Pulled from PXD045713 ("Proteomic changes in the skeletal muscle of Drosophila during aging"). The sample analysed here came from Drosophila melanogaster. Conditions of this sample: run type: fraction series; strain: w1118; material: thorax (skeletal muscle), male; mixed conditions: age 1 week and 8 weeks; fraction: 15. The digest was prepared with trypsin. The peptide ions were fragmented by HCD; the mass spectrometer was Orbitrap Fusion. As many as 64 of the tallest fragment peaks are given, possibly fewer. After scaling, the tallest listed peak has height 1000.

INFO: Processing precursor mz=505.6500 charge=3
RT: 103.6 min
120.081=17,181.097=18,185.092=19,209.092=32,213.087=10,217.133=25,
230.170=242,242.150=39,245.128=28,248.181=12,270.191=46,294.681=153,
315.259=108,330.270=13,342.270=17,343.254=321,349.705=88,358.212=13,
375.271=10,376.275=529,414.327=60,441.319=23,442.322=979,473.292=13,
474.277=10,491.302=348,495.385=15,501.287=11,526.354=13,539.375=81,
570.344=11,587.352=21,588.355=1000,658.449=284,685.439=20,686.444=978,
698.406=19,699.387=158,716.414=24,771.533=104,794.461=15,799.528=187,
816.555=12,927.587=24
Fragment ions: 376.275: y1 +K(+229.16); 491.302: y2 +D; 588.355: y3 +P; 294.681: y3^2+; 716.414: y4 +Q; 343.254: b1 +(+229.16)-I; 442.322: b2 +V; 539.375: b3 +P; 686.444: b4 +F; 799.528: b5 +L; 927.587: b6 +Q; 473.292: y2-H2O; 474.277: y2-NH3; 570.344: y3-H2O; 698.406: y4-H2O; 699.387: y4-NH3; 349.705: y4-H2O^2+; 315.259: a1; 414.327: a2; 658.449: a4; 771.533: a5; 185.092: internal-PD-CO; 213.087: internal-PD; 217.133: internal-PF-CO; 242.150: internal-LQ; 245.128: internal-PF; 358.212: internal-PFL; 120.081: Imm-F; 230.170: whole tag
Best match: (+229.16)-IVPFLQPDK(+229.16) 99%
PTMs: a TMT 6/10/11-plex tag on the N-terminus and a TMT 6/10/11-plex tag on K9
Calculated monoisotopic mass: 1513.9274 Da
Cleavages seen: 8 of 8
Protein's organism: Drosophila melanogaster
Neutral mass: 1513.928 Da
Order not fixed by the main ion series: none